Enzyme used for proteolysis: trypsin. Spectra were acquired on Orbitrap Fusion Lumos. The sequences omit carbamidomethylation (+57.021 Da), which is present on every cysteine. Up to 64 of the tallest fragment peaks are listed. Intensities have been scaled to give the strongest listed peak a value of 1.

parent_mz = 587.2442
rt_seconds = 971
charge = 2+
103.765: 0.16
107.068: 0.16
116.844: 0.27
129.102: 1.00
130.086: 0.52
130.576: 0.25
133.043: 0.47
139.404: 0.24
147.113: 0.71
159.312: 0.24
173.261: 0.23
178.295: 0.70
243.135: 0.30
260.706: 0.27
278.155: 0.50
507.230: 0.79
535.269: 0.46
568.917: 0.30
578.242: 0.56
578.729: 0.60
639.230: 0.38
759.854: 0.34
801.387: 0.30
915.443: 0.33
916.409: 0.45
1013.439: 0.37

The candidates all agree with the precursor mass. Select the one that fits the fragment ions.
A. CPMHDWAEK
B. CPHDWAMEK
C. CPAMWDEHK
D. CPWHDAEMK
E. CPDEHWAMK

It is E, CPDEHWAMK. Matched b and y fragment ions: 4 for A, 4 for B, 4 for C, 5 for D and 8 for E.

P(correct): 99%
Annotated peaks: 129.102: y1-H2O; 507.230: y8^2; 147.113: y1; 578.729: precursor-NH3^2; 578.242: precursor-H2O^2; 130.086: y1-NH3; 278.155: y2; 133.043: a1; 535.269: y4; 916.409: y7; 639.230: b5; 1013.439: y8; 801.387: y6